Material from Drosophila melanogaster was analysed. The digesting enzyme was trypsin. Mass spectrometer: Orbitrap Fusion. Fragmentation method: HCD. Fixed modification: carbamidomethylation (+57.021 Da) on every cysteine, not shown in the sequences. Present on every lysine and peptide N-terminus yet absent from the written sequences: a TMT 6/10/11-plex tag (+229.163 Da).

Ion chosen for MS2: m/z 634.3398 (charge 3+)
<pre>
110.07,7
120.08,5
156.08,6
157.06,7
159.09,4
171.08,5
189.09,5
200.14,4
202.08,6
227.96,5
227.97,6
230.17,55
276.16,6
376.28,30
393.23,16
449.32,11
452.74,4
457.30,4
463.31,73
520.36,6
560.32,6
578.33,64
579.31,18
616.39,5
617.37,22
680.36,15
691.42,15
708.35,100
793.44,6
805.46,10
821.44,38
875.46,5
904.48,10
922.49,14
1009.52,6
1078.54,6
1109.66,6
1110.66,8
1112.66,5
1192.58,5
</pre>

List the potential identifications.
YWQ(+0.98)LTSSNLDSK
Posterior probability: 0.99

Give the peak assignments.
immonium W: 159.09
int TS-H2O: 171.08
int TS: 189.09
int SN: 202.08
cleaved tag: 230.17
y(1): 376.28
b(1): 393.23
y(2): 463.31
y(3)-H2O: 560.32
y(3): 578.33
b(2): 579.31
a(3): 680.36
y(4): 691.42
b(3): 708.35
a(4): 793.44
y(5): 805.46
b(4): 821.44
y(6)-NH3: 875.46
b(5)-H2O: 904.48
b(5): 922.49
b(6): 1009.52
b(7)-H2O: 1078.54
b(8)-H2O: 1192.58